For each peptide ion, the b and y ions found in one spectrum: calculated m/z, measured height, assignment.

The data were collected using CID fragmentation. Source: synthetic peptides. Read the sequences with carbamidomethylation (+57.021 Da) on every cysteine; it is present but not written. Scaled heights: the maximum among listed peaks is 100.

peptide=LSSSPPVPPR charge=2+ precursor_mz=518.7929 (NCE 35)
175.119	10	y1
201.123	7	b2
272.172	2	y2
283.176	2	y5++
288.155	4	b3
331.703	74	y6++
369.224	100	y3
375.187	18	b4
375.219	18	y7++
418.735	7	y8++
462.251	3	y9++
468.293	4	y4
472.240	7	b5
565.346	19	y5
569.293	1	b6
662.398	73	y6
668.361	80	b7
749.430	6	y7
765.414	2	b8
836.462	23	y8
862.467	1	b9
923.495	4	y9

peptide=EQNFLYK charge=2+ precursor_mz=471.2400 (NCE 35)
147.113	8	y1
258.108	1	b2
310.176	53	y2
372.151	1	b3
423.260	100	y3
519.220	1	b4
570.329	15	y4
632.304	1	b5
684.372	20	y5
795.367	1	b6
812.430	1	y6

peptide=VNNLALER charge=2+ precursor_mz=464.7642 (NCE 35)
175.119	6	y1
214.119	25	b2
301.187	1	y5++
304.162	15	y2
328.162	16	b3
358.208	2	y6++
415.230	8	y7++
417.246	34	y3
441.246	35	b4
488.283	100	y4
512.283	12	b5
601.367	27	y5
625.367	5	b6
715.410	64	y6
754.409	3	b7
829.453	12	y7